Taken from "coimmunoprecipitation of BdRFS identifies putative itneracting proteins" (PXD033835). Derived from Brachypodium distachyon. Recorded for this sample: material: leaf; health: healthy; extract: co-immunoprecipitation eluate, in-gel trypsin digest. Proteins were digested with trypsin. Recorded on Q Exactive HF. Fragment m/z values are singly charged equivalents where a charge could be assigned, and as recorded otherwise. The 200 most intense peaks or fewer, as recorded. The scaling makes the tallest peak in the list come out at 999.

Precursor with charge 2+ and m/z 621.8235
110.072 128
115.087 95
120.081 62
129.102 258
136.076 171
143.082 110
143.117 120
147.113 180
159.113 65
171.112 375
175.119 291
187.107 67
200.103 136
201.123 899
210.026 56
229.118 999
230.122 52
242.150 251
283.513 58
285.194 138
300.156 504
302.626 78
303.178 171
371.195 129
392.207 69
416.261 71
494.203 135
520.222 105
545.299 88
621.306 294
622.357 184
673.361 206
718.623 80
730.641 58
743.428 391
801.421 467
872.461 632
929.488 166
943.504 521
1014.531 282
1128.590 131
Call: DLAAAQQELQR [firm, 99%]
Chemical formula: C51H87N17O19
Share of listed intensity explained: 64%
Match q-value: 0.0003
Protein's organism: Brachypodium distachyon
Measured neutral mass: 1241.632 Da
Residues whose order the peaks leave open: D1-L2
Peak identities: 229.118 -> b2 | 201.123 -> a2 | 872.461 -> y7 | 943.504 -> y8 | 300.156 -> b3 | 801.421 -> y6 | 175.119 -> y1 | 1014.531 -> y9 | 242.150 -> int LQ | 673.361 -> y5 | 303.178 -> y2 | 200.103 -> int AQ | 371.195 -> b4 | 143.082 -> int AA | 115.087 -> int AA-CO | 545.299 -> y4 | 416.261 -> y3 | 392.207 -> y6-H2O^2 | 230.122 -> b2 isotope